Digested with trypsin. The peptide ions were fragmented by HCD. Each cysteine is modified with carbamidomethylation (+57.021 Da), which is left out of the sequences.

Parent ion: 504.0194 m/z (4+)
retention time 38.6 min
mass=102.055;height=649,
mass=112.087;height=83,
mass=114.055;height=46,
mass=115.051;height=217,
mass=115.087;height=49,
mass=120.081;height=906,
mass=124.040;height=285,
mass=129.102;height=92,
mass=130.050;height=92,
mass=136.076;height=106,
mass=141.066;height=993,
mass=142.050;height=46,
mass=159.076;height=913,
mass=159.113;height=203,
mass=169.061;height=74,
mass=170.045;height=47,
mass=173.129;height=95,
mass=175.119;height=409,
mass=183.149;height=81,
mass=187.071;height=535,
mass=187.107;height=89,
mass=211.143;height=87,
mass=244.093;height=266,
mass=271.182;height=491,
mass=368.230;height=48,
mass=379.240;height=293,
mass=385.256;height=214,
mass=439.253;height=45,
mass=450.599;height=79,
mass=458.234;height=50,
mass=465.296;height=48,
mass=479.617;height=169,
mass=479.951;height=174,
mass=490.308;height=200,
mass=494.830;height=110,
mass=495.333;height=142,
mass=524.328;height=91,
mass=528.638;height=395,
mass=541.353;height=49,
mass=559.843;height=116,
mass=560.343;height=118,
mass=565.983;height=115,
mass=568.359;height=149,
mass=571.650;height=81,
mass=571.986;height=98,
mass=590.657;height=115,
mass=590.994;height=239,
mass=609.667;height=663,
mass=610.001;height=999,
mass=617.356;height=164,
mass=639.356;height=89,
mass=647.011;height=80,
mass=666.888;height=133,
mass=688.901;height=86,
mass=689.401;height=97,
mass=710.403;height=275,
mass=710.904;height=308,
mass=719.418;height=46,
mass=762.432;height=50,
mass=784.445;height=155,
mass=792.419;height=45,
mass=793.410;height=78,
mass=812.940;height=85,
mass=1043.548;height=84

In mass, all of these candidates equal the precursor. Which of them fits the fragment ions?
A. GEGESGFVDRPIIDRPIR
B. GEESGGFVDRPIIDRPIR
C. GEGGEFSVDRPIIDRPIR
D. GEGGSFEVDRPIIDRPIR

C, namely GEGGEFSVDRPIIDRPIR. Number of matched b and y ions: 12 for A, 10 for B, 15 for C and 13 for D.

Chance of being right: 0.99
Labelled peaks: 610.001: y16³⁺ isotope, 159.076: a2, 120.081: imm(F), 609.667: y16³⁺, 102.055: imm(E), 187.071: b2, 271.182: y4²⁺, 175.119: y1, 528.638: y13³⁺, 710.904: y12-NH3²⁺ isotope, 379.240: y9³⁺, 710.403: y12-NH3²⁺, 244.093: b3, 590.994: y15³⁺ isotope, 115.051: int. GG, 385.256: y3, 159.113: int. SV-CO, 490.308: y8²⁺, 479.951: y12³⁺ isotope, 479.617: y12³⁺, 617.356: y10-NH3²⁺, 568.359: y9²⁺, 666.888: y11-NH3²⁺, 560.343: y9-NH3²⁺ isotope, 559.843: y9-NH3²⁺, 590.657: y15³⁺, 571.986: y14³⁺ isotope, 524.328: y4-NH3, 187.107: int. SV, 639.356: y5-NH3, 211.143: int. PI, 112.087: imm(R-NH3), 183.149: int. PI-CO, 571.650: y14³⁺, 450.599: y11³⁺, 169.061: b2-H2O, 458.234: int. SVDR, 541.353: y4, 368.230: y3-NH3, 439.253: int. PIID